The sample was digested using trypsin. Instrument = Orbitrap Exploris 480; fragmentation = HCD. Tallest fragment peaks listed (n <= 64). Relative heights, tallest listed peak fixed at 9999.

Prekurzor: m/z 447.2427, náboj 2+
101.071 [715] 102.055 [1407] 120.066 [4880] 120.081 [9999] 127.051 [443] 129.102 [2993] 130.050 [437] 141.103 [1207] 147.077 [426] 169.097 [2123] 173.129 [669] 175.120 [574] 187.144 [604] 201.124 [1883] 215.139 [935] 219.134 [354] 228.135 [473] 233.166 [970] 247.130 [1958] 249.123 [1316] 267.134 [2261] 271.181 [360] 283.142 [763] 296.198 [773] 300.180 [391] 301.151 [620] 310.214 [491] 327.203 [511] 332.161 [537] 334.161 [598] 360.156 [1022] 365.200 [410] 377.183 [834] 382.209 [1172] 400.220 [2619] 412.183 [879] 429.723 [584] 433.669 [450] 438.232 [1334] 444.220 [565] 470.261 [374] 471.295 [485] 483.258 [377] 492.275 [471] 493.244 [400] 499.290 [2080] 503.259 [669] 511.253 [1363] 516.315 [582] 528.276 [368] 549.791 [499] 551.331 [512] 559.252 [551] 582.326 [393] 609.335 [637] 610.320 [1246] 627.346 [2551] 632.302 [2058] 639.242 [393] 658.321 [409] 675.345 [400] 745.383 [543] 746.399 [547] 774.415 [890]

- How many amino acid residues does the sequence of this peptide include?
  Length: 8 residues.

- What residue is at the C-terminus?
  The residue is threonine (T).

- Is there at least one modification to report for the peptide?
  None.

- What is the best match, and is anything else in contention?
  1. GDKVVQFT (99%)

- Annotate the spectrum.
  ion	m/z
imm. Q	101.071
y1-H2O	102.055
y1	120.066
imm. F	120.081
VQ internal	228.135
y2-H2O	249.123
y2	267.134
b3-H2O	283.142
b3	301.151
VVQ internal	327.203
y3-H2O	377.183
b4-H2O	382.209
b4	400.220
parent-H2O(2+)	438.232
a5	471.295
b5	499.290
b6-H2O	609.335
b6-NH3	610.320
b6	627.346
b7	774.415